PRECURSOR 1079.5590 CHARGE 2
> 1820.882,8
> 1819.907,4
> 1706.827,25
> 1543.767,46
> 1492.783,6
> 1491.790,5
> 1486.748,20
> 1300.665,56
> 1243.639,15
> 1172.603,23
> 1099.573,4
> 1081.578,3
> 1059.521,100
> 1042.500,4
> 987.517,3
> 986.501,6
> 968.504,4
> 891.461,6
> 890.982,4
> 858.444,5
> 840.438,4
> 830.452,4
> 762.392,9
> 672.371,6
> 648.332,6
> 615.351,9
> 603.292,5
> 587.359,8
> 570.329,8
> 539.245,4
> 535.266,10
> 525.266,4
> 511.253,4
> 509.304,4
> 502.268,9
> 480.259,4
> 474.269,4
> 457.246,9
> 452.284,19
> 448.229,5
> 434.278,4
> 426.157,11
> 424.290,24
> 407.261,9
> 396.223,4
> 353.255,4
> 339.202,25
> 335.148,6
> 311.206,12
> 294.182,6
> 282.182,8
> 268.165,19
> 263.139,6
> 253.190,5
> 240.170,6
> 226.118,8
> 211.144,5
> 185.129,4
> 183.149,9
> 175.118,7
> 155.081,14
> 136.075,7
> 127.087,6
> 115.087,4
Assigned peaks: y_1 (175.12), y_2 (335.15), y_3 (448.23), y_4 (535.27), y_6 (762.39), y_9 (1059.52), y_10 (1172.60), y_11 (1243.64), y_12 (1300.67), y_13 (1486.75), y_14 (1543.77), y_15 (1706.83), y_16 (1819.91), b_2 (155.08), b_3 (268.17), b_4 (339.20), b_5 (452.28), b_6 (615.35), b_7 (672.37), b_8 (858.44), b_10 (986.50), b_11 (1099.57), y_9-NH3 (1042.50), b_5-H2O (434.28), b_8-H2O (840.44), b_10-H2O (968.50), b_11-H2O (1081.58), a_2 (127.09), a_3 (240.17), a_4 (311.21), a_5 (424.29), a_6 (587.36), a_8 (830.45), int PL-CO (183.15), int LA (185.13), int PL (211.14), int PLA (282.18), int PAENI (525.27), Y immonium (136.08), b_10 M+1 (987.52), y_16 M+1 (1820.88)
Sequence: GPLALYGWGALPAENISLC[+57.0215]R
Match probability: 99%
Modifications: carbamidomethylation on C19 | Error: -0.3 ppm | Matched intensity: 81% | Precursor neutral mass: 2157.103 Da | Termini: one end was not made by the enzyme

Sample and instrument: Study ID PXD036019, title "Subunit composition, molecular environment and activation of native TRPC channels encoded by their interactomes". Organisms in this study: Mus musculus and Rattus norvegicus. Proteins were proteolysed with trypsin.